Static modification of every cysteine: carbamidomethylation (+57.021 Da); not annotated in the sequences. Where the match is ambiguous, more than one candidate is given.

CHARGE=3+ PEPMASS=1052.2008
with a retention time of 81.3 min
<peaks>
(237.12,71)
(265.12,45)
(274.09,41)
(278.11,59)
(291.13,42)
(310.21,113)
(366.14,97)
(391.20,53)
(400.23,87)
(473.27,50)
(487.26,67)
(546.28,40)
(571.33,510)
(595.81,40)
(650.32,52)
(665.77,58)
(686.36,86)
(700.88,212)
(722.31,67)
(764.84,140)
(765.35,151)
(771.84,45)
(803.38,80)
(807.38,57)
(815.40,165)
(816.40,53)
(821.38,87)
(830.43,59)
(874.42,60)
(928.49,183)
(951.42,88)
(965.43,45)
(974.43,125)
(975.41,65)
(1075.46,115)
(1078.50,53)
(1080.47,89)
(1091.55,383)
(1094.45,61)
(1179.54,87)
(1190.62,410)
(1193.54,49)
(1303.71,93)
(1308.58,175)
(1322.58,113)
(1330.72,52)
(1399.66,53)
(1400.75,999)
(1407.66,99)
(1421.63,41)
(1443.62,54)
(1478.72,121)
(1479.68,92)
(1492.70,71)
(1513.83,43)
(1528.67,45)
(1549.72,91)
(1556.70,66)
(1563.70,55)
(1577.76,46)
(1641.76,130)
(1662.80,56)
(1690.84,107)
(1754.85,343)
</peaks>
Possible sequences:
1. VVSM[Oxidation]DENFHPLNELIPLVYIQ[Deamidated]DPKGNR (secure)
Chemical formula: C141H220N36O44S | Calculated monoisotopic mass: 3153.5805 Da | Intensity explained: 62% | Backbone bonds with an ion: 12 of 26 | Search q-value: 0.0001 | Protein match: Alpha-2-macroglobulin (A2M, P01023) | Species: Homo sapiens | Order taken from the database: S3-H9, P10-E13, P23-R27
Identified fragments: 310.21 (internal PLV), 473.27 (internal PLVY), 546.28 (y9++), 571.33 (y5), 595.81 (y10++), 686.36 (y6), 700.88 (y12++), 764.84 (b13++), 765.35 (b13++ 13C), 815.40 (y7), 821.38 (b14++), 928.49 (y8), 1075.46 (b9), 1091.55 (y9), 1190.62 (y10), 1303.71 (y11), 1400.75 (y12), 1478.72 (y25++), 1513.83 (y13), 1528.67 (b13), 1577.76 (b14-CH4SO), 1641.76 (b14), 1690.84 (b15-CH4SO), 1754.85 (b15)

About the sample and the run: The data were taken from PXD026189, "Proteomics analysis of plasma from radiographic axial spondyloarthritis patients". This one is from Homo sapiens. Peptides were generated by digestion with trypsin. The mass spectrometer was Q Exactive HF.